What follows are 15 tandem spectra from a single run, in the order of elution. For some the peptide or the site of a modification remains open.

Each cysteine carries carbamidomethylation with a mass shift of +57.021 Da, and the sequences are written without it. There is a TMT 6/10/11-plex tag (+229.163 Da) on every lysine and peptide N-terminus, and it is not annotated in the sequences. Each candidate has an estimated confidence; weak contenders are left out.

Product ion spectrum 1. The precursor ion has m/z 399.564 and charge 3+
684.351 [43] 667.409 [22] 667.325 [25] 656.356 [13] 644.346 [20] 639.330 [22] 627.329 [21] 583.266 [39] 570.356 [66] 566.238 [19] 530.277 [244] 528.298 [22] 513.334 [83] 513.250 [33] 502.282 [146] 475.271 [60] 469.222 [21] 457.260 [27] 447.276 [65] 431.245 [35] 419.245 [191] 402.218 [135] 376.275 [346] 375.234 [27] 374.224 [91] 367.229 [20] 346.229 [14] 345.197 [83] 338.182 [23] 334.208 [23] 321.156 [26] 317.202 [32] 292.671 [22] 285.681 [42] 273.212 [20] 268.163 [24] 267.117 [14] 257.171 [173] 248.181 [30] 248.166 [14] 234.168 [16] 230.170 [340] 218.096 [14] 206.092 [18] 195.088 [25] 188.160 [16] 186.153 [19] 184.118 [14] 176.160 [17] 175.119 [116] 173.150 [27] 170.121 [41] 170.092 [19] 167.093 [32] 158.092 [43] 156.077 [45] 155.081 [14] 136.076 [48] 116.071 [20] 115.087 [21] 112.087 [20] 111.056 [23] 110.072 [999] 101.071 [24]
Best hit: DGQPGHK
Conf.: very high, 98%
Lower-ranked matches: -
Matched intensity: 70%
Protein: Collagen alpha-2(I) chain (COL1A2, P08123)
Observed mass: 1195.670 Da
Order not fixed by the main ion series: none
Fragment ions: 110.072 imm. H, 376.275 y1, 230.170 tag ion, 530.277 b3, 257.171 y2++, 502.282 a3, 402.218 b2, 374.224 a2, 345.197 b1, 513.334 y2, 570.356 y3, 684.351 b5, 285.681 y3++, 513.250 b3-NH3, 167.093 internal GH-CO, 317.202 a1, 195.088 internal GH, 667.325 b5-NH3, 101.071 imm. Q, 334.208 y4++, 667.409 y4, 627.329 b4, 155.081 internal PG, 656.356 a5

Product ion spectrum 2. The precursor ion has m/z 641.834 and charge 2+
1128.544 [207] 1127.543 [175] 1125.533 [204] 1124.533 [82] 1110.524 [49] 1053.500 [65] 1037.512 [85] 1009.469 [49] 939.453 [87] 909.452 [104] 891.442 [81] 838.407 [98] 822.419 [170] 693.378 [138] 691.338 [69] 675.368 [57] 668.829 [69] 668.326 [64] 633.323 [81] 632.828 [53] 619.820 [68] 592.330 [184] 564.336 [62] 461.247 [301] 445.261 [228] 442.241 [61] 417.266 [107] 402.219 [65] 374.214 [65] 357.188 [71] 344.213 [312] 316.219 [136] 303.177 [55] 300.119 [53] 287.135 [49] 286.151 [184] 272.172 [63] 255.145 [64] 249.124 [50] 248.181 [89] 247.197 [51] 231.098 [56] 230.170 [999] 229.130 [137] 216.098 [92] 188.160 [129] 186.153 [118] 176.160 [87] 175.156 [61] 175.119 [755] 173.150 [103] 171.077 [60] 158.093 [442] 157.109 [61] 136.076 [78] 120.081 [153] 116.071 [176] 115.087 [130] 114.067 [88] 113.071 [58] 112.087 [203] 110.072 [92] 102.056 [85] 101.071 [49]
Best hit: NTFTESAGAR
Conf.: very high, 99%
Lower-ranked matches: -
Matched intensity: 68%
Protein: Collagen alpha-1(XII) chain (COL12A1, Q99715)
Observed mass: 1281.653 Da
Order not fixed by the main ion series: none
Fragment ions: 230.170 tag ion, 175.119 y1, 158.093 y1-NH3, 344.213 b1, 461.247 y5, 445.261 b2, 112.087 imm. R-NH3, 592.330 b3, 286.151 y3-NH3, 822.419 b5, 120.081 imm. F, 693.378 b4, 229.130 y2-NH3, 316.219 a1, 417.266 a2, 909.452 b6, 838.407 y8, 216.098 internal SAG, 939.453 y9, 1037.512 b8, 102.056 imm. E, 633.323 p-NH3++, 891.442 b6-H2O, 357.188 y4-NH3, 691.338 y7, 374.214 y4, 564.336 a3, 157.109 y1-H2O, 675.368 b4-H2O, 231.098 internal TE, 303.177 y3, 632.828 p-H2O++, 249.124 internal TF, 287.135 y6-NH3++

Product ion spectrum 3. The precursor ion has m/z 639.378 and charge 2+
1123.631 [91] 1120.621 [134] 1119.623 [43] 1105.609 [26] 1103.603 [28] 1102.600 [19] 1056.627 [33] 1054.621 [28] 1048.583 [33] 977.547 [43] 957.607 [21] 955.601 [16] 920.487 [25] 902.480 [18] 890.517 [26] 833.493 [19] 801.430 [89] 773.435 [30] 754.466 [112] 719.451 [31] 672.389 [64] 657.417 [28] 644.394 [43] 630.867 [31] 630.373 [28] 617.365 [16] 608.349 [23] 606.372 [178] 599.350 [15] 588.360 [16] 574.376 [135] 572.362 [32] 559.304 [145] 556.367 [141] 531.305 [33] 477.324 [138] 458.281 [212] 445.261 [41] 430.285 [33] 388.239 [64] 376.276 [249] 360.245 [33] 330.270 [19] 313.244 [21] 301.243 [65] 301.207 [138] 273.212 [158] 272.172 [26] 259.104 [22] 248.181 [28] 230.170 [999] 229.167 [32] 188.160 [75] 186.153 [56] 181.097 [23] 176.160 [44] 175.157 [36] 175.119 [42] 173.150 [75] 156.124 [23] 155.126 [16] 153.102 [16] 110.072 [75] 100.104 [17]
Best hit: ASGNLETK
Conf.: very high, 99%
Lower-ranked matches: -
Matched intensity: 58%
Protein: Non-selective voltage-gated ion channel VDAC3 (VDAC3, Q9Y277)
Observed mass: 1276.741 Da
Order not fixed by the main ion series: none
Fragment ions: 230.170 tag ion, 376.276 y1, 606.372 y3, 273.212 a1, 559.304 b4, 477.324 y2, 301.207 b1, 801.430 b6, 672.389 b5, 388.239 b2, 644.394 a5, 977.547 y7, 445.261 b3, 531.305 a4, 360.245 a2, 719.451 y4, 630.867 p-NH3++, 773.435 a6, 630.373 p-H2O++, 890.517 y6, 259.104 internal SGN, 833.493 y5, 902.480 b7, 588.360 y3-H2O

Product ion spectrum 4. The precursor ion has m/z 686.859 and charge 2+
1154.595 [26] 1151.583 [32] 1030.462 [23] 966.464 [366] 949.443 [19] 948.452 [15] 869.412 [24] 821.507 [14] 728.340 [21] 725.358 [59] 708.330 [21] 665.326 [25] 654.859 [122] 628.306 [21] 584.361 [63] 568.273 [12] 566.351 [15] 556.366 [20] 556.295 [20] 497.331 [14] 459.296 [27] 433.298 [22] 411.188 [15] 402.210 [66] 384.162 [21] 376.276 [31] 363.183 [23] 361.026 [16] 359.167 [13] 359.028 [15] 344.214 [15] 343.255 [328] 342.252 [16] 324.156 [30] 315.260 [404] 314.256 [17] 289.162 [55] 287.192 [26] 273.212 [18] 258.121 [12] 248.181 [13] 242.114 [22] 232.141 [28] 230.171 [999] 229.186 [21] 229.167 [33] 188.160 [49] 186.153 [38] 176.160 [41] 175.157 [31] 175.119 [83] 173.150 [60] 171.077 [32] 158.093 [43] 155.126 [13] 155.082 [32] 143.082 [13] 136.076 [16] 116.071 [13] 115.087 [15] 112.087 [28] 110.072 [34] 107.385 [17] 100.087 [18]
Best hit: IPGSPPESM[+15.9949]GR
Conf.: low, 50%
Lower-ranked matches: -
Observed mass: 1371.703 Da
Fragment ions: 230.171 tag ion, 315.260 a1, 966.464 y10-CH4SO, 343.255 b1, 654.859 p-CH4SO++, 175.119 y1, 402.210 y4-CH4SO, 584.361 b4, 725.358 y7-CH4SO, 158.093 y1-NH3, 324.156 internal PPE, 232.141 y2, 112.087 imm. R-NH3, 869.412 y9-CH4SO, 1030.462 y10, 242.114 internal PGS, 628.306 y6-CH4SO, 556.366 a4, 411.188 internal SPPE, 566.351 b4-H2O, 497.331 b3

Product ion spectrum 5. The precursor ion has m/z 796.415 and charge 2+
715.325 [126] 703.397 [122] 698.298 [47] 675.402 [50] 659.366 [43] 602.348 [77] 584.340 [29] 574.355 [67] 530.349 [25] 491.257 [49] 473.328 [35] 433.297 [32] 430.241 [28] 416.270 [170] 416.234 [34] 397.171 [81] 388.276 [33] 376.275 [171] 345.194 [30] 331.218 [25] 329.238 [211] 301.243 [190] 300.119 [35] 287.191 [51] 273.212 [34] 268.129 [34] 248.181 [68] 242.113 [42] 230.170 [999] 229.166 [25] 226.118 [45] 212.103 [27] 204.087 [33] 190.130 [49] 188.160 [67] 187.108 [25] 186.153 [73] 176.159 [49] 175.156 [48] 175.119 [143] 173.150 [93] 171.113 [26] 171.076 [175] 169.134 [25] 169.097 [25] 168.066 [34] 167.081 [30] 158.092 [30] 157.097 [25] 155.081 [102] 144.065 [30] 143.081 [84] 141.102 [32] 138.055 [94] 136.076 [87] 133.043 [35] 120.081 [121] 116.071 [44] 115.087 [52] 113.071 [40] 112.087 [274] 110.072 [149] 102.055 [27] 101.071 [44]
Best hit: not identified
Observed mass: 1590.815 Da

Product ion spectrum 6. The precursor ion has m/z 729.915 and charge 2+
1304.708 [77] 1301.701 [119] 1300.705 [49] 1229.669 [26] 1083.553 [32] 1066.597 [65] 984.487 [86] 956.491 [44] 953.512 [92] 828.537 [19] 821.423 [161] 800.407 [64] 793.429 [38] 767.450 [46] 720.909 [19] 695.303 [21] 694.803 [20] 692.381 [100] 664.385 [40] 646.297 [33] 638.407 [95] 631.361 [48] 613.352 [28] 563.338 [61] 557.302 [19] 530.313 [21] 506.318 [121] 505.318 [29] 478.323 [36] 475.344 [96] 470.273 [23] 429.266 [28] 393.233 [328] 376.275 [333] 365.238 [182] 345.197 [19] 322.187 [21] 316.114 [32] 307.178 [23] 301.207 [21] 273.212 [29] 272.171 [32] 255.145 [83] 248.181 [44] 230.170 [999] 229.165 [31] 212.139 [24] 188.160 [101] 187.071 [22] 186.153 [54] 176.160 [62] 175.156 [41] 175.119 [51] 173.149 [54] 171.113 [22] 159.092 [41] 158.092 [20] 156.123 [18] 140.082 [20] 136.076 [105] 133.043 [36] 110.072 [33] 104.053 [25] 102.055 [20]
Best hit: YLGEEYVK
Conf.: very high, 99%
Lower-ranked matches: -
Matched intensity: 68%
Protein: Serotransferrin (TF, P02787)
Observed mass: 1457.815 Da
Order not fixed by the main ion series: none
Fragment ions: 230.170 tag ion, 376.275 y1, 393.233 b1, 365.238 a1, 821.423 b5, 506.318 b2, 136.076 imm. Y, 692.381 b4, 475.344 y2, 638.407 y3, 953.512 y6, 984.487 b6, 1066.597 y7, 563.338 b3, 767.450 y4, 956.491 a6, 664.385 a4, 793.429 a5, 478.323 a2, 1083.553 b7, 316.114 internal GEE, 171.113 internal LG, 187.071 internal GE, 102.055 imm. E, 720.909 p-H2O++

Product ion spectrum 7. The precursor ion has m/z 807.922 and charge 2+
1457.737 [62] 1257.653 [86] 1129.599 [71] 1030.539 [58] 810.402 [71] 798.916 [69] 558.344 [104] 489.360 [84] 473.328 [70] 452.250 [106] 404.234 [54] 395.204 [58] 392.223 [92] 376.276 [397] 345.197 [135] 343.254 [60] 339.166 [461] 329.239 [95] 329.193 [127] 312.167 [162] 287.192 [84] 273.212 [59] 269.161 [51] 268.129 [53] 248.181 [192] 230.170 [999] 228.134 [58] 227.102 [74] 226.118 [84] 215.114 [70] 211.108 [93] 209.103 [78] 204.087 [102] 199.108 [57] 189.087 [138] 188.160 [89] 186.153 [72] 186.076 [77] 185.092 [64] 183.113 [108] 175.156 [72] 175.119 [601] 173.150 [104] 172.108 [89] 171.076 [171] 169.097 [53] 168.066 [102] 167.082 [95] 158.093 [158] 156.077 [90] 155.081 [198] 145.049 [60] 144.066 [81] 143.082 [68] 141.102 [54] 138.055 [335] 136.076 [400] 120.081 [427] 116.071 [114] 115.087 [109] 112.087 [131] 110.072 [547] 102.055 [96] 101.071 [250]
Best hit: no peptide assigned
Observed mass: 1613.829 Da

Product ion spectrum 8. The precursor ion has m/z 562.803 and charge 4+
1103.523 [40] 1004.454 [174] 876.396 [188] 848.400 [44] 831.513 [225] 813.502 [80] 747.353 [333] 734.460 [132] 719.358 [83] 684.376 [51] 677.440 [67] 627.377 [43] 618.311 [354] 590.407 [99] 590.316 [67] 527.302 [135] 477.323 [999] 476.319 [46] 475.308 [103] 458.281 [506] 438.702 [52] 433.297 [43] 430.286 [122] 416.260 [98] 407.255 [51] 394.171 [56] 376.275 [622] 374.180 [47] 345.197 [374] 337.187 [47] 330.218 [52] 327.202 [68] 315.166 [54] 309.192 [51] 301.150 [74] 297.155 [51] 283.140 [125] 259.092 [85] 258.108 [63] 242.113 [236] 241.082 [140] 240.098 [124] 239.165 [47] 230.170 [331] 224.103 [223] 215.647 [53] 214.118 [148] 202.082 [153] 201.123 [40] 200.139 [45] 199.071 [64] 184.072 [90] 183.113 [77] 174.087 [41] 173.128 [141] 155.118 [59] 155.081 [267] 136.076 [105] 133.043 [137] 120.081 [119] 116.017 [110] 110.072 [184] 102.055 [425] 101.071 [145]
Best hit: DICEEQVNSLPGSITK
Conf.: very high, 99%
Lower-ranked matches: -
Matched intensity: 84%
Protein: Complement C3 (C3, P01024)
Observed mass: 2247.183 Da
Order not fixed by the main ion series: N8-L10
Fragment ions: 477.323 y2, 376.275 y1, 458.281 b2, 102.055 imm. E, 345.197 b1, 618.311 b3, 747.353 b4, 230.170 tag ion, 155.081 internal PG, 242.113 internal PGS, 831.513 y6, 224.103 internal PGS-H2O, 876.396 b5, 1004.454 b6, 202.082 internal NS, 214.118 internal VN, 101.071 imm. Q, 173.128 internal SL-CO, 241.082 internal EE-H2O, 133.043 imm. C(cam), 734.460 y5, 283.140 internal VNS-H2O, 240.098 internal EQ-H2O, 430.286 a2, 590.407 y3, 416.260 y6++, 184.072 internal NS-H2O, 259.092 internal EE, 719.358 a4, 813.502 y6-H2O, 183.113 internal SL-H2O, 301.150 internal VNS, 677.440 y4, 590.316 a3, 258.108 internal EQ, 315.166 internal NSL, 330.218 y4-H2O++, 407.255 y6-H2O++, 297.155 internal NSL-H2O, 239.165 y2++, 848.400 a5, 174.087 internal NS-CO, 1103.523 b7, 201.123 internal SL

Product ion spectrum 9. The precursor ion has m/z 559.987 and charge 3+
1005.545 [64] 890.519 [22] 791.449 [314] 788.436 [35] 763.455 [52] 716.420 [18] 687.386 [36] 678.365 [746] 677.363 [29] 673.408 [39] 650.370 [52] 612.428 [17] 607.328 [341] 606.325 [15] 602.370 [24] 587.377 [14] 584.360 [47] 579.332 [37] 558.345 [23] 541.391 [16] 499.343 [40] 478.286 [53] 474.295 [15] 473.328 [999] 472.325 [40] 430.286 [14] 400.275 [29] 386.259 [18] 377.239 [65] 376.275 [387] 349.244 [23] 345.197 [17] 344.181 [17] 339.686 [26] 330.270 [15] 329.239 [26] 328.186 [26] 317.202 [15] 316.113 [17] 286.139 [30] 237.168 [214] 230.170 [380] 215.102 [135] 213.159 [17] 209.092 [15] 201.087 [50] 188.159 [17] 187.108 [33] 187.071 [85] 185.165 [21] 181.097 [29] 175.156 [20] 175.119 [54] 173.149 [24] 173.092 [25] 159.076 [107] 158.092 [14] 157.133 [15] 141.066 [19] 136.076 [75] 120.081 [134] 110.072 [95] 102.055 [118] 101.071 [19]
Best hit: FTEAIVDAEPK
Conf.: very high, 99%
Lower-ranked matches: -
Matched intensity: 85%
Protein: Target of Nesh-SH3 (ABI3BP, Q7Z7G0)
Observed mass: 1676.939 Da
Order not fixed by the main ion series: none
Fragment ions: 473.328 y2, 678.365 b4, 376.275 y1, 230.170 tag ion, 607.328 b3, 791.449 b5, 237.168 y2++, 215.102 internal VD, 120.081 imm. F, 102.055 imm. E, 159.076 internal DA-CO, 187.071 internal DA, 377.239 b1, 1005.545 b7, 478.286 b2, 650.370 a4, 763.455 a5, 201.087 internal EA, 584.360 y3-H2O, 673.408 y4, 579.332 a3, 788.436 y5, 187.108 internal VD-CO, 286.139 internal VDA, 328.186 internal IVD, 173.092 internal EA-CO, 602.370 y3, 349.244 a1, 890.519 b6, 185.165 internal IV-CO, 316.113 internal DAE, 213.159 internal IV

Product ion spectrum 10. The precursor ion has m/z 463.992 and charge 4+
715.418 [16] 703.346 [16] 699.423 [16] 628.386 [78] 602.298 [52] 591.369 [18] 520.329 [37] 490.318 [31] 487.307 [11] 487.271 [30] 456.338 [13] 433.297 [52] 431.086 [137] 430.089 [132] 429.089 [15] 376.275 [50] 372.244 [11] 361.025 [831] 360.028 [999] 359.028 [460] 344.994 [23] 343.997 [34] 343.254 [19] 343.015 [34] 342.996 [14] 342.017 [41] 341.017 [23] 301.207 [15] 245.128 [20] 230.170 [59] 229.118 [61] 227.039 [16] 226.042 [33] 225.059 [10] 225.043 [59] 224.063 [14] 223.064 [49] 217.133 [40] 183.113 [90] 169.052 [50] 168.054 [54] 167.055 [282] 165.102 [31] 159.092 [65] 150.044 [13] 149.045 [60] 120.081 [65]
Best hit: AADDTWEPFASGK
Conf.: high, 90%
Lower-ranked matches: -
Matched intensity: 11%
Protein: Transthyretin (TTR, P02766)
Observed mass: 1851.939 Da
Order not fixed by the main ion series: W6-F9
Fragment ions: 120.081 imm. F, 159.092 imm. W, 230.170 tag ion, 602.298 b4, 433.297 y2, 376.275 y1, 520.329 y3, 487.271 b3, 591.369 y4, 703.346 b5, 301.207 b1, 372.244 b2

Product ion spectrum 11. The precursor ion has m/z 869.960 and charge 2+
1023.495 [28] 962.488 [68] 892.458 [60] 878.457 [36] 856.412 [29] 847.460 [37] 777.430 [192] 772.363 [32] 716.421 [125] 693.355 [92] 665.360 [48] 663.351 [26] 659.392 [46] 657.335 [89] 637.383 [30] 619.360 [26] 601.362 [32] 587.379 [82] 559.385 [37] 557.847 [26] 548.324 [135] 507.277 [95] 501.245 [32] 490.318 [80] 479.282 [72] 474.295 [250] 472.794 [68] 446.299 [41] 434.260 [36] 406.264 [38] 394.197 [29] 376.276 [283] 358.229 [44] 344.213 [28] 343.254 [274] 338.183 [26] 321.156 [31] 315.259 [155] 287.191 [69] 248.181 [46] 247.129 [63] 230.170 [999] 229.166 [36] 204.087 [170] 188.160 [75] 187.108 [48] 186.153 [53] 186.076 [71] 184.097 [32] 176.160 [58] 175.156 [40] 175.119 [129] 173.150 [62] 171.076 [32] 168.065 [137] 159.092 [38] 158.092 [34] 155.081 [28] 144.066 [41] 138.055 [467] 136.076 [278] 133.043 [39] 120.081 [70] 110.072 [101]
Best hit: LMIEMDGTENK
Conf.: very high, 99%
Lower-ranked matches: -
Matched intensity: 45%
Protein: Alpha-enolase (ENO1, P06733)
Observed mass: 1737.905 Da
Order not fixed by the main ion series: G7-T8
Fragment ions: 230.170 tag ion, 376.276 y1, 343.254 b1, 474.295 b2, 777.430 y5, 315.259 a1, 716.421 b4, 587.379 b3, 490.318 y2, 962.488 b6, 892.458 y6, 446.299 a2, 847.460 b5, 559.385 a3, 1023.495 y7, 619.360 y3

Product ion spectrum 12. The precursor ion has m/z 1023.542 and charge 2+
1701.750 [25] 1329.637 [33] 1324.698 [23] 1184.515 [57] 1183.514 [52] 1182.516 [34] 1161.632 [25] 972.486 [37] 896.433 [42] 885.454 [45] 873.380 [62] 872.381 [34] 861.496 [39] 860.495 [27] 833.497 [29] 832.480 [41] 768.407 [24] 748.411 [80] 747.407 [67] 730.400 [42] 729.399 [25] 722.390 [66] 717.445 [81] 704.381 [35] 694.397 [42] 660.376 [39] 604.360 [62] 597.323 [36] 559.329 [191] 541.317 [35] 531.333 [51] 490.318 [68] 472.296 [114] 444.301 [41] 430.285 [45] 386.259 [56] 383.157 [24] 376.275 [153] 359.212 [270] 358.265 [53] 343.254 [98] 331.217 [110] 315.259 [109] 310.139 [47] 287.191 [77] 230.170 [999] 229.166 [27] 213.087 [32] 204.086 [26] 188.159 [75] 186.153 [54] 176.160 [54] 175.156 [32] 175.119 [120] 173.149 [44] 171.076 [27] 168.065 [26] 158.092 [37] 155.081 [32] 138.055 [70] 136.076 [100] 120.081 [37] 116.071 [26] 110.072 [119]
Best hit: ELSYYSLEDLNNK
Conf.: very high, 99%
Lower-ranked matches: -
Matched intensity: 56%
Protein: Complement C5 (C5, P01031)
Observed mass: 2045.069 Da
Order not fixed by the main ion series: L7-D9
Fragment ions: 230.170 tag ion, 359.212 b1, 559.329 b3, 376.275 y1, 472.296 b2, 331.217 a1, 136.076 imm. Y, 717.445 y4, 490.318 y2, 722.390 b4, 604.360 y3, 358.265 y1-H2O, 531.333 a3, 885.454 b5, 694.397 a4, 444.301 a2, 972.486 b6, 541.317 b3-H2O, 704.381 b4-H2O, 1329.637 b9, 1161.632 y8, 1324.698 y9

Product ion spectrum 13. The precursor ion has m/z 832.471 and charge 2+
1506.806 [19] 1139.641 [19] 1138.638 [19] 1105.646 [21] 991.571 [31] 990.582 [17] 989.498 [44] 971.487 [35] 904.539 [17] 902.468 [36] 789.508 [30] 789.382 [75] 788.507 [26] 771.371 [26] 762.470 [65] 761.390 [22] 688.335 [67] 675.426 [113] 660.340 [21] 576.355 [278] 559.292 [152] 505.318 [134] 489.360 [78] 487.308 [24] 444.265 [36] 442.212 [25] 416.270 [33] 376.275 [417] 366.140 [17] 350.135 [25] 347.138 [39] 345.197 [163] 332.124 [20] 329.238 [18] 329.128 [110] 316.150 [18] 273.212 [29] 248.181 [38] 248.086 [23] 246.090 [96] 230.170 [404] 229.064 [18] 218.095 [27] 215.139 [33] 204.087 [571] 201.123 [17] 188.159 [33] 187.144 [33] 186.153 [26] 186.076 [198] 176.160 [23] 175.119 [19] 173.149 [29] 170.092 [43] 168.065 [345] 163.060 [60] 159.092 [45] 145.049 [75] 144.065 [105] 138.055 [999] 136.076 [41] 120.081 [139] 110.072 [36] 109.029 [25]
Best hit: DVDETISWIK
Conf.: very high, 99%
Lower-ranked matches: -
Matched intensity: 30%
Protein: Spectrin alpha chain, non-erythrocytic 1 (SPTAN1, Q13813)
Observed mass: 1662.927 Da
Order not fixed by the main ion series: none
Fragment ions: 376.275 y1, 230.170 tag ion, 345.197 b1, 559.292 b3, 489.360 y2, 789.382 b5, 688.335 b4, 762.470 y4, 159.092 imm. W, 989.498 b7, 902.468 b6, 444.265 b2, 971.487 b7-H2O, 416.270 a2, 771.371 b5-H2O, 761.390 a5, 1105.646 y7, 660.340 a4

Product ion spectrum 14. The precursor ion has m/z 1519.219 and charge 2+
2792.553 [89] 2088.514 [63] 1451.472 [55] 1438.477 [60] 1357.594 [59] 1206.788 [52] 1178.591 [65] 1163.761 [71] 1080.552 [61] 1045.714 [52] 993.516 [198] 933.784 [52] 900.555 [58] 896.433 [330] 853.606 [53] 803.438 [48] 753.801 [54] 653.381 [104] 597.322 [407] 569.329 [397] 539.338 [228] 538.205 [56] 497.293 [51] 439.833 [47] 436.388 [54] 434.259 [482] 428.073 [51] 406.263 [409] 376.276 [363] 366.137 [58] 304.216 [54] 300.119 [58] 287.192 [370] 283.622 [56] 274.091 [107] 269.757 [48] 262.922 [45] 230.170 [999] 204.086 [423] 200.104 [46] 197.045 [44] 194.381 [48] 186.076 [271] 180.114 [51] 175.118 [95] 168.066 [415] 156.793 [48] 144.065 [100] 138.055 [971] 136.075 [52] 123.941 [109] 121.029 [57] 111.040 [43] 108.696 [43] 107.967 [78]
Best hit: unknown
Observed mass: 3036.423 Da

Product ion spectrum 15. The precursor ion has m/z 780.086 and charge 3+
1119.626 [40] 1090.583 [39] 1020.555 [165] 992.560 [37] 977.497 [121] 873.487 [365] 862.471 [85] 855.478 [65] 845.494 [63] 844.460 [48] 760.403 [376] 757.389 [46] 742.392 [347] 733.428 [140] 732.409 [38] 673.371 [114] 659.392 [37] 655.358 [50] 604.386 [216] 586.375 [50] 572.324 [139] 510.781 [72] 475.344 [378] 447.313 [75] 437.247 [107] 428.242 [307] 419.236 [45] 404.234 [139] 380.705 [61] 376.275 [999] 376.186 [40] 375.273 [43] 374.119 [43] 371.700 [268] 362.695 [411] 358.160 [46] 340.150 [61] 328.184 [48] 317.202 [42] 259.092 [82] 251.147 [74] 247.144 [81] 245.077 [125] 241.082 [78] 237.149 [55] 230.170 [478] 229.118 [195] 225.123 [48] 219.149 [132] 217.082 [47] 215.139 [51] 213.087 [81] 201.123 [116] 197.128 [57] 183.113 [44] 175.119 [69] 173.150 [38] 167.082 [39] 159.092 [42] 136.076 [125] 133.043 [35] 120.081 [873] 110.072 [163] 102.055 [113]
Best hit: SSPATSLFVELDEEEVK
Conf.: very high, 99%
Lower-ranked matches: -
Matched intensity: 73%
Protein: Bcl-2-like protein 13 (BCL2L13, Q9BXK5)
Observed mass: 2337.236 Da
Order not fixed by the main ion series: P3-A4
Fragment ions: 376.275 y1, 120.081 imm. F, 230.170 tag ion, 475.344 y2, 760.403 b6, 873.487 b7, 742.392 b6-H2O, 604.386 y3, 229.118 internal VE, 1020.555 b8, 733.428 y4, 404.234 b2, 572.324 b4, 219.149 internal FV-CO, 245.077 internal DE, 977.497 y6, 201.123 internal SL, 673.371 b5, 102.055 imm. E, 862.471 y5, 259.092 internal EE, 247.144 internal FV, 241.082 internal EE-H2O, 855.478 b7-H2O, 845.494 a7, 340.150 internal ELD-H2O, 586.375 y3-H2O, 655.358 b5-H2O, 844.460 y5-H2O, 217.082 internal DE-CO, 358.160 internal ELD, 183.113 internal SL-H2O, 374.119 internal DEE, 317.202 b1, 376.186 internal FVE, 1119.626 b9, 1090.583 y7, 732.409 a6, 992.560 a8

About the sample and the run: The sample comes from Homo sapiens. enzyme=trypsin. MS instrument: Q Exactive | fragmentation: HCD.